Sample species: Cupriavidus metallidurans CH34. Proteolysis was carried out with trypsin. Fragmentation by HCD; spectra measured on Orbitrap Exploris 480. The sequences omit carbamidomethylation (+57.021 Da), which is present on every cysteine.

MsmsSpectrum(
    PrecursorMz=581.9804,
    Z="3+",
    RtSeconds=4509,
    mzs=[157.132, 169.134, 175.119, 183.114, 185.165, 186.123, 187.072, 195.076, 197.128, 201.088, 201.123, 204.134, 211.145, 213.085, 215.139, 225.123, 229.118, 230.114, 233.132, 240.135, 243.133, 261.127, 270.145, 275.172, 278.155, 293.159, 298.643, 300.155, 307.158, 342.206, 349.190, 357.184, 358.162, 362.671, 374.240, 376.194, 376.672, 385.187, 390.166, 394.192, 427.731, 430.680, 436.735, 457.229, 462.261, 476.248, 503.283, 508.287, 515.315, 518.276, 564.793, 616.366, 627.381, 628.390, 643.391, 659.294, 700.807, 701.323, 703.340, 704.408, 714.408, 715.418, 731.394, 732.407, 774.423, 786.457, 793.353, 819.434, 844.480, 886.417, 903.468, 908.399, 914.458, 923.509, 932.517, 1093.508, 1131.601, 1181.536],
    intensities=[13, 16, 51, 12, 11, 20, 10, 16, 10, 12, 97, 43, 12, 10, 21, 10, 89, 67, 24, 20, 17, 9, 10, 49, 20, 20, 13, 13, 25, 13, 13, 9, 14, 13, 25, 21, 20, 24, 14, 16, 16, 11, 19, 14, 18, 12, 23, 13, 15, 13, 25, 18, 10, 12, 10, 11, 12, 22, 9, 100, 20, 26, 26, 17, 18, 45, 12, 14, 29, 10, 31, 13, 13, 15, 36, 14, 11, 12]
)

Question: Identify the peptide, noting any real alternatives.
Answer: KEAFHSSILDLEVAGK
Confidence: almost certain, 99%
Alternatives: none

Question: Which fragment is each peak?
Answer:
m/z 186.12: y2-H2O
m/z 204.13: y2
m/z 230.11: b4-NH3 2+
m/z 240.14: b2-H2O
m/z 275.17: y3
m/z 298.64: b5-NH3 2+
m/z 300.16: EVA internal
m/z 307.16: b5 2+
m/z 358.16: DLE internal
m/z 374.24: y4
m/z 385.19: b7-H2O 2+
m/z 394.19: b7 2+
m/z 457.23: DLEV internal
m/z 476.25: b4
m/z 503.28: y5
m/z 564.79: b10 2+
m/z 616.37: y6
m/z 731.39: y7
m/z 844.48: y8